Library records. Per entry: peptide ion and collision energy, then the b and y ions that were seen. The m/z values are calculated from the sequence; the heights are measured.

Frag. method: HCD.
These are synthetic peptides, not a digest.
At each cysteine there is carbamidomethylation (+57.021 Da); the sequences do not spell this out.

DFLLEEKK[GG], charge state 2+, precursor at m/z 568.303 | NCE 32
261.156|150 "y1"
263.103|999 "b2"
376.187|360 "b3"
380.714|20 "y5++"
389.251|240 "y2"
437.256|30 "y6++"
489.271|30 "b4"
518.293|260 "y3"
647.336|609 "y4"
760.420|859 "y5"
873.504|350 "y6"

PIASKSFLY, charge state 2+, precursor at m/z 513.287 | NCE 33
182.081|480 "y1"
211.144|619 "b2"
282.181|190 "b3"
295.165|190 "y2"
369.213|70 "b4"
422.750|50 "b8++"
497.308|100 "b5"
584.340|70 "b6"
657.361|150 "y5"
731.409|140 "b7"
744.393|250 "y6"
815.430|999 "y7"
844.493|120 "b8"
928.514|290 "y8"

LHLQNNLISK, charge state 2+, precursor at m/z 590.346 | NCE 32
147.113|140 "y1"
234.145|440 "y2"
251.150|999 "b2"
347.229|160 "y3"
360.693|120 "b6++"
364.234|250 "b3"
417.235|40 "b7++"
460.313|40 "y4"
492.293|40 "b4"
517.293|20 "b9++"
533.804|649 "y9++"
574.356|40 "y5"
606.336|40 "b5"
688.399|90 "y6"
720.379|250 "b6"
816.457|290 "y7"
833.463|320 "b7"
929.541|769 "y8"
946.547|100 "b8"
1033.579|20 "b9"
1066.600|10 "y9"

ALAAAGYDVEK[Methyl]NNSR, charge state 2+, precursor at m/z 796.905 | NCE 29
175.119|40 "y1"
185.128|320 "b2"
256.166|579 "b3"
327.203|360 "b4"
376.194|30 "y3"
398.240|110 "b5"
430.733|30 "y7++"
455.261|40 "b6"
488.246|30 "y8++"
490.237|90 "y4"
569.778|110 "y9++"
598.289|320 "y10++"
632.347|200 "y5"
633.807|410 "y11++"
669.326|539 "y12++"
704.844|999 "y13++"
733.352|110 "b8"
761.390|490 "y6"
860.458|490 "y7"
975.485|440 "y8"
1138.549|190 "y9"
1195.570|799 "y10"
1266.607|420 "y11"
1337.644|250 "y12"
1408.682|150 "y13"

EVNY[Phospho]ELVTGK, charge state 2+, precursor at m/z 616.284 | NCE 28
147.113|90 "y1"
204.134|310 "y2"
229.118|130 "b2"
305.182|999 "y3"
343.161|20 "b3"
404.250|390 "y4"
502.228|629 "y8++"
517.334|220 "y5"
551.763|80 "y9++"
586.191|30 "b4"
646.377|360 "y6"
715.233|20 "b5"
828.318|40 "b6"
889.407|380 "y7"
1003.450|769 "y8"
1102.518|10 "y9"

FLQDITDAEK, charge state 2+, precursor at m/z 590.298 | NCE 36
147.113|509 "y1"
261.160|410 "b2"
276.155|300 "y2"
347.193|699 "y3"
462.219|609 "y4"
563.267|979 "y5"
676.351|569 "y6"
791.378|999 "y7"
919.437|729 "y8"
1032.521|180 "y9"

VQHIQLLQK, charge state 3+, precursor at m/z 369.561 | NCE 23
147.113|500 "y1"
194.631|38 "y3++"
228.134|77 "b2"
275.171|346 "y2"
303.672|346 "b5++"
315.203|38 "y5++"
360.214|154 "b6++"
365.193|768 "b3"
371.745|115 "y6++"
388.255|730 "y3"
440.274|768 "y7++"
478.277|230 "b4"
501.340|999 "y4"
504.303|884 "y8++"
606.336|346 "b5"
629.398|461 "y5"
719.420|307 "b6"
742.482|461 "y6"
832.504|77 "b7"

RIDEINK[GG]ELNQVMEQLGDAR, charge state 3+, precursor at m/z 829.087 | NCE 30
175.119|90 "y1"
246.156|380 "y2"
385.219|100 "b3"
418.204|210 "y4"
492.267|60 "b7++"
514.262|150 "b4"
531.289|140 "y5"
556.788|80 "b8++"
613.330|120 "b9++"
627.346|260 "b5"
659.347|180 "y6"
670.352|140 "b10++"
734.381|200 "b11++"
741.389|340 "b6"
783.915|140 "b12++"
788.390|390 "y7"
872.936|40 "y14++"
913.957|50 "b14++"
919.430|999 "y8"
977.986|50 "b15++"
983.527|80 "b7"
1018.499|440 "y9"
1112.569|170 "b8"
1146.557|170 "y10"
1225.654|80 "b9"
1260.600|220 "y11"
1339.696|80 "b10"
1373.684|70 "y12"

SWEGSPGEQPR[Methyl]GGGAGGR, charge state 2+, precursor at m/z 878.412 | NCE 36
175.119|180 "y1"
274.119|769 "b2"
289.162|30 "y3"
399.720|170 "y9++"
403.161|80 "b3"
460.183|80 "b4"
463.749|569 "y10++"
474.242|60 "y6"
531.263|450 "y7"
605.308|400 "y13++"
648.824|160 "y14++"
677.335|999 "y15++"
1581.704|50 "b17"

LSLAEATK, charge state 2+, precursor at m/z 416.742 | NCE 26
147.113|30 "y1"
201.123|270 "b2"
248.160|80 "y2"
316.684|50 "y6++"
319.198|110 "y3"
448.240|130 "y4"
519.277|440 "y5"
632.361|789 "y6"
719.393|999 "y7"